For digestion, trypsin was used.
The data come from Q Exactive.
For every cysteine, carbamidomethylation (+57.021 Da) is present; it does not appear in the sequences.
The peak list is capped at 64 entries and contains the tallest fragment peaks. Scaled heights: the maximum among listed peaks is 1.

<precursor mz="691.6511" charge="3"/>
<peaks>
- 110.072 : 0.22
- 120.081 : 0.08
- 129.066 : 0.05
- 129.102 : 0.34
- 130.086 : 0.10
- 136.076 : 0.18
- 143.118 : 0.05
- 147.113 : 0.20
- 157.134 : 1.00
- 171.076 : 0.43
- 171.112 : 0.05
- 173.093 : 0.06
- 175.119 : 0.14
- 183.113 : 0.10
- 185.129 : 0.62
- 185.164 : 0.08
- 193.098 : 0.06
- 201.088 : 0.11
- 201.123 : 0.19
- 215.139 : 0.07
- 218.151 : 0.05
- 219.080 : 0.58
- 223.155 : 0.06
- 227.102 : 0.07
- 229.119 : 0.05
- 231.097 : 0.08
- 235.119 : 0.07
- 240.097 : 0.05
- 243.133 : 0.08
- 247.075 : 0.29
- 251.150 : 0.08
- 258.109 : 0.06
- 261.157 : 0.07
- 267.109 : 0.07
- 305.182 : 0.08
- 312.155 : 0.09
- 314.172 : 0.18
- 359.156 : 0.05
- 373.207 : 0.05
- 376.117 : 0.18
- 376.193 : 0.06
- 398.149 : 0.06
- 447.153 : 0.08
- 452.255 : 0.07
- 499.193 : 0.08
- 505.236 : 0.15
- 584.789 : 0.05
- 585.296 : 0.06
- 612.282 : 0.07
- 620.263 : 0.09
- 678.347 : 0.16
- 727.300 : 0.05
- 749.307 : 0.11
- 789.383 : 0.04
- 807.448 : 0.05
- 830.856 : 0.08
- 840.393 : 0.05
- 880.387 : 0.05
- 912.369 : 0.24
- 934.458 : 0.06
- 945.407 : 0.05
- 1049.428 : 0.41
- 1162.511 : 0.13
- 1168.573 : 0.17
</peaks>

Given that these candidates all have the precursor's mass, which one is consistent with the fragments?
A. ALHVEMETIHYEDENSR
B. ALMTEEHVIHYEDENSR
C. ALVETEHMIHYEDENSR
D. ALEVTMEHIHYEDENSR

D - ALEVTMEHIHYEDENSR.

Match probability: 99%
Annotated peaks: 157.13 -> a2, 185.13 -> b2, 1049.43 -> y8, 912.37 -> y7, 110.07 -> imm(H), 201.12 -> internal VT, 314.17 -> b3, 136.08 -> imm(Y), 505.24 -> y4, 175.12 -> y1, 1162.51 -> y9, 749.31 -> y6, 183.11 -> internal VT-18, 620.26 -> y5, 251.15 -> internal HI, 243.13 -> internal LE, 830.86 -> y13^2, 215.14 -> internal LE-28, 267.11 -> internal EH, 398.15 -> internal MEH, 376.19 -> y3, 223.16 -> internal HI-28, 880.39 -> y14^2, 229.12 -> internal EV